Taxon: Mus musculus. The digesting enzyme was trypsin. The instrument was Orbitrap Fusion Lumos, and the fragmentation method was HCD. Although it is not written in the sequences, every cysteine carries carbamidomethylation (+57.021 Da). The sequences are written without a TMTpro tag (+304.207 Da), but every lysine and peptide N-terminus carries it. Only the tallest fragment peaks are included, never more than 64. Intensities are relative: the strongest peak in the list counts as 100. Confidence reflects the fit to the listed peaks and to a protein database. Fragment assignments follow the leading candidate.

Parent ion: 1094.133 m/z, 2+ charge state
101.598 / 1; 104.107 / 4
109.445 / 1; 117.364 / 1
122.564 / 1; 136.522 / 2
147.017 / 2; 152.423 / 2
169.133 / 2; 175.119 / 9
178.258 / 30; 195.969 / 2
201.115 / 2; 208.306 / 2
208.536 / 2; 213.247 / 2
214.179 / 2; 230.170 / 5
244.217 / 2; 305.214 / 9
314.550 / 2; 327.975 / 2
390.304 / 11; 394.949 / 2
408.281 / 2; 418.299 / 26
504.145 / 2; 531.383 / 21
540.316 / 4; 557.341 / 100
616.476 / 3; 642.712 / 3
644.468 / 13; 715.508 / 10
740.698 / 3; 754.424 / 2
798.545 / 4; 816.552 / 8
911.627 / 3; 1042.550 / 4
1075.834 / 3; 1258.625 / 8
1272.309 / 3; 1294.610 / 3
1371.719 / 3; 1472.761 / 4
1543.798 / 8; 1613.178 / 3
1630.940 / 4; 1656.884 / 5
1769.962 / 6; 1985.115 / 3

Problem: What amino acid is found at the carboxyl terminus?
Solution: That is arginine (R).

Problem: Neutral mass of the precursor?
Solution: The calculation (m/z − 1.00728) × 2 returns 2186.251 Da.

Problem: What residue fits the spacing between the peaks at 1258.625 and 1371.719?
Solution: It works out to 113.094, which fits leucine or isoleucine (L/I) (residue mass 113.084).

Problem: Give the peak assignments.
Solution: 175.119 y1 +R, 557.341 y5, 1042.550 y9, 1258.625 y11 +SE, 1371.719 y12 +I, 1472.761 y13 +T, 1543.798 y14 +A, 1656.884 y15 +L, 1769.962 y16 +L, 418.299 b1 +L, 531.383 b2 +L, 644.468 b3 +L, 715.508 b4 +A, 816.552 b5 +T, 540.316 y5-NH3, 798.545 b5-H2O, 911.627 b6-H2O, 390.304 a1, 616.476 a3, 305.214 tag ion

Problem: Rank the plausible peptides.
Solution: LLLATISEQELDPVSVR
Estimated confidence: near certain

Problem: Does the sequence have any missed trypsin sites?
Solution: No missed cleavages.

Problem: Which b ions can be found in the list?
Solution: b1, b2, b3, b4 and b5.